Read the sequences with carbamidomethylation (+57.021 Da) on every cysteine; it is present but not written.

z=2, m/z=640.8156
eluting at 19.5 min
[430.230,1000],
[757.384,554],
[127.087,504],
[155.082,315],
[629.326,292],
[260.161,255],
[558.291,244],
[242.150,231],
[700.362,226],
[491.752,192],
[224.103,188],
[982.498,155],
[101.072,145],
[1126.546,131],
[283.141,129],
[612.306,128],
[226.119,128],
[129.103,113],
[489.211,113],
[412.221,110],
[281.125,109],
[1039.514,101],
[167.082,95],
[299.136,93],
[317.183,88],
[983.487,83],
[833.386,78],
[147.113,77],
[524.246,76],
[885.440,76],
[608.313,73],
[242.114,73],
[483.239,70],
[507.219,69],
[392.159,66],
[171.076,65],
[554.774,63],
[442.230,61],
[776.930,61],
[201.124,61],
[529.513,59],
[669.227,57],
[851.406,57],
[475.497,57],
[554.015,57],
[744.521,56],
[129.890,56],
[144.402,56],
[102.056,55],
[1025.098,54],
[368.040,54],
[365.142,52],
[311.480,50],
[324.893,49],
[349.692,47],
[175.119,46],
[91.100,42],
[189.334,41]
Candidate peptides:
1. GPSGPQGAAGAP[Oxidation]GP[Oxidation]K (probable)
Modified residues: oxidation on P12 and oxidation on P14; Molecular formula: C53H85N17O20; Matched intensity: 80%; Backbone bonds with an ion: 13 of 14; Protein: Collagen, type I, alpha 1a (col1a1a, A0A671YMN4); Taxon: Sparus aurata; Residues the ladder does not order: G10-A11
Ions assigned: 101.07 is imm(Q) | 127.09 is a2 | 129.10 is y1-H2O | 147.11 is y1 | 155.08 is b2 | 171.08 is internal P[Oxidation]G | 224.10 is b3-H2O | 226.12 is internal PQ | 242.11 is b3 | 242.15 is y2-H2O | 260.16 is y2 | 281.13 is b4-H2O | 283.14 is internal GPQ | 299.14 is b4 | 317.18 is y3 | 412.22 is y4-H2O | 430.23 is y4 | 483.24 is y11-NH3²⁺ | 491.75 is y11²⁺ | 507.22 is b6-NH3 | 524.25 is b6 | 554.77 is y13-H2O²⁺ | 558.29 is y6 | 612.31 is y14²⁺ | 629.33 is y7 | 700.36 is y8 | 757.38 is y9 | 833.39 is b11-H2O | 851.41 is b11 | 885.44 is y10 | 982.50 is y11 | 1039.51 is y12 | 1126.55 is y13

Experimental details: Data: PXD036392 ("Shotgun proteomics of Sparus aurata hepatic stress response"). The sample was prepared from Sparus aurata. Sample details: material: liver; trial: hypoxia; time: 48 h. The digestion used trypsin. The peptides were measured on Q Exactive.